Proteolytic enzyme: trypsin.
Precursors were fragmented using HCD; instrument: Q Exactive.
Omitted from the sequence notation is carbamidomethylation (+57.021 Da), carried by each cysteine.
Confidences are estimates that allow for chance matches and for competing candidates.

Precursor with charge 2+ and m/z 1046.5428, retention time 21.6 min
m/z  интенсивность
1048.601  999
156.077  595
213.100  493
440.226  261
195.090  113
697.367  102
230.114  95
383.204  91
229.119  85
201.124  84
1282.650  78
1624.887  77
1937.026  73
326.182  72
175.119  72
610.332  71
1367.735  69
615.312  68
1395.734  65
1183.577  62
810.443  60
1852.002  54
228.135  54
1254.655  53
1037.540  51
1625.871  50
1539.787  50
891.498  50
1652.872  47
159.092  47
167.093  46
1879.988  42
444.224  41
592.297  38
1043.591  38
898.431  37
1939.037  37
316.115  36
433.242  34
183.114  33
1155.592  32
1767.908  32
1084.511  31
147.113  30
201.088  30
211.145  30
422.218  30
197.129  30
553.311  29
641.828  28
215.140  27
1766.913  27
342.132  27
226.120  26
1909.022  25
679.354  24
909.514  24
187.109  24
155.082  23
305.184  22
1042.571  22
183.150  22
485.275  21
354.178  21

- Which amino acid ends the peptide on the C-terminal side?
  Residue: histidine (H).

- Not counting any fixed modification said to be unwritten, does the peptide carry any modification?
  No modification to report.

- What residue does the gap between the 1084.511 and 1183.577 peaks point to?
  Observed 99.066, residue mass 99.068, matched to valine (V).

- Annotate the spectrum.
  156.077 is y1 +H | 213.100 is y2 +G | 326.182 is y3 +L | 383.204 is y4 +G | 440.226 is y5 +G | 553.311 is y6 +I | 610.332 is y7 +G | 697.367 is y8 +S | 810.443 is y9 +I | 909.514 is y10 +V | 615.312 is b5 | 898.431 is b8 +PGE | 1084.511 is b9 +W | 1183.577 is b10 +V | 592.297 is b10 2+ | 1282.650 is b11 +V | 641.828 is b11 2+ | 1395.734 is b12 +I | 1539.787 is b14 +SG | 1652.872 is b15 +I | 1766.913 is b17 +GG | 1879.988 is b18 +L | 1937.026 is b19 +G | 195.090 is y2-H2O | 679.354 is y8-H2O | 891.498 is y10-H2O | 342.132 is b3-H2O | 1254.655 is a11 | 1367.735 is a12 | 1852.002 is a18 | 1909.022 is a19 | 1037.540 is parent-H2O 2+ | 155.082 is internal PG | 183.114 is internal IS-H2O | 201.124 is internal IS | 228.135 is internal GIG | 229.119 is internal EV | 159.092 is immonium W | 1767.908 is b17 isotope

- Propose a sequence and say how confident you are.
  ETEVRPGEWVVISGIGGLGH (almost certain)

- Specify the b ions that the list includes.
  b5, b8, b9, b10, b11, b12, b14, b15, b17, b18 and b19.

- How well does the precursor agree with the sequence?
  Theory gives m/z 1046.5447; the error is then -1.8 ppm.

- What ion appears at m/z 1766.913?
  Assignment for m/z 1766.913: b17, i.e. the first 17 residues (ETEVRPGEWVVISGIGG), charge 1+.